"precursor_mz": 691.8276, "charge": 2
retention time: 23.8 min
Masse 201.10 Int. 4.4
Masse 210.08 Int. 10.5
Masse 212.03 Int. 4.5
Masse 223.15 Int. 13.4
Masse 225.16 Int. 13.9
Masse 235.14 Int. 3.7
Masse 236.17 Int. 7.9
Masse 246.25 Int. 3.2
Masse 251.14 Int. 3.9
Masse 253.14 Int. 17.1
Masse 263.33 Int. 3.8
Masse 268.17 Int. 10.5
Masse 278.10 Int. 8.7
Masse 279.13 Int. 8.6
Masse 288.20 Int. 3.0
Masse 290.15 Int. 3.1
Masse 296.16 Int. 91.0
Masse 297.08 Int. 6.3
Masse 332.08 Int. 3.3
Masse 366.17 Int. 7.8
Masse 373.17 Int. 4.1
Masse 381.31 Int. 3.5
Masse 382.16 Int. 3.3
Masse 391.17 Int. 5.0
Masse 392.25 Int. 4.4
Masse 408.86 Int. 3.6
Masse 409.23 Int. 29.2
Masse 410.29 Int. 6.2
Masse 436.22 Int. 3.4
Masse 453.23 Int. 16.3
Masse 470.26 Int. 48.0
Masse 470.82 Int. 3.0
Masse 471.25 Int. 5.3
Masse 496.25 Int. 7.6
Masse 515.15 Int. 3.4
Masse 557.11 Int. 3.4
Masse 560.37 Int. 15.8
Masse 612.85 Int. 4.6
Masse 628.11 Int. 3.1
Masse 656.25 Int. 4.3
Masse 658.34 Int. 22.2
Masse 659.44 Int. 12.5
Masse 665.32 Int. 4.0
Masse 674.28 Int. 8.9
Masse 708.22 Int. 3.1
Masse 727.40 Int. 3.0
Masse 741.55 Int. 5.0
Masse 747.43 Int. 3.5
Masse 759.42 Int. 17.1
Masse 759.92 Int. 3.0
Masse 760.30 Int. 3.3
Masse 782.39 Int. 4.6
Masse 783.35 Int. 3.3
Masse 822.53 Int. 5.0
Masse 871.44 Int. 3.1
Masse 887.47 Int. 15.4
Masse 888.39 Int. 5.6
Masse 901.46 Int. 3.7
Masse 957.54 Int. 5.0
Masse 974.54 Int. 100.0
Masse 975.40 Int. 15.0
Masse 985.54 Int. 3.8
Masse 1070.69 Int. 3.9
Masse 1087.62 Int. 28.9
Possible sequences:
* [+43.0058]-DHISQTGMPPTR - 85%
Monoisotopic mass: 1381.6408 Da | Precursor mass error: -0.1 ppm | Share of listed intensity explained: 67% | Precursor neutral mass: 1381.641 Da
Fragment matches:
268.17,a2
278.10,b2-H2O
296.16,b2
373.17,y3
381.31,a3
391.17,b3-H2O
409.23,b3
410.29,b3 isotope
453.23,y4-NH3
470.26,y4
496.25,b4
612.85,y11++
658.34,y6
659.44,y6 isotope
759.42,y7
782.39,b7
887.47,y8
888.39,y8 isotope
957.54,y9-NH3
974.54,y9
975.40,y9 isotope
1087.62,y10

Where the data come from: Digestion protease: trypsin. Method used for fragmentation: HCD. MS2 resolution: low (0.5 m/z tolerance).